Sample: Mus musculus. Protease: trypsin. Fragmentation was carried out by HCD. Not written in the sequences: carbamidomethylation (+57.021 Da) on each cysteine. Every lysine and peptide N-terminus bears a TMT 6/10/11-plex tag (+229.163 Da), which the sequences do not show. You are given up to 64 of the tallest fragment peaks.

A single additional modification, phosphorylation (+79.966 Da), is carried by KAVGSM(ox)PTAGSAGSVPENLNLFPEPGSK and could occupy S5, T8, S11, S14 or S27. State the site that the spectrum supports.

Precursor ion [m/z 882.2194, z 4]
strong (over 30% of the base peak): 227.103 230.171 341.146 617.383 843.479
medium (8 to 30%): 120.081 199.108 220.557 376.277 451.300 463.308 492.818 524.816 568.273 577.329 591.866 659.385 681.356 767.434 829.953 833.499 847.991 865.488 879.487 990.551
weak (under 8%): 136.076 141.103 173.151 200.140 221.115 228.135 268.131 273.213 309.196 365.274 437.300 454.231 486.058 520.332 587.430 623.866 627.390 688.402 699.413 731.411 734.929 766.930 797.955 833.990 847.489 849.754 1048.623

The evidence from b11^2 at 731.411 and b12^2 at 766.930 fits S14 and not S11. With the modification on S14 there is a fit to b8^2 at 623.866, b9^2 at 659.385 and b11^2 at 731.411; with it on T8 there is not. The assignment to S14 agrees with b5^2 at 451.300, b6^2 at 524.816 and b9^2 at 659.385, while the assignment to S5 does not. Position of the modification: S14. Written out: KAVGSM(ox)PTAGSAGS(ph)VPENLNLFPEPGSK.

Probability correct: 0.95
Interpreted peaks: imm F = 120.08; internal PT = 199.11; internal NL-28 = 200.14; internal PE = 227.10; internal NL = 228.14; cleaved tag = 230.17; y4^2 = 309.20; internal PEN = 341.15; y1 = 376.28; b5^2 = 451.30; internal PENL = 454.23; y2 = 463.31; y3 = 520.33; b6^2 = 524.82; internal PENLN = 568.27; b1 = 587.43; y4 = 617.38; b8^2 = 623.87; b9^2 = 659.39; internal PENLNL = 681.36; b11^2 = 731.41; b12^2 = 766.93; b14-98^2 = 829.95; y6 = 843.48; b15-98^2 = 879.49; y7 = 990.55; b6 = 1048.62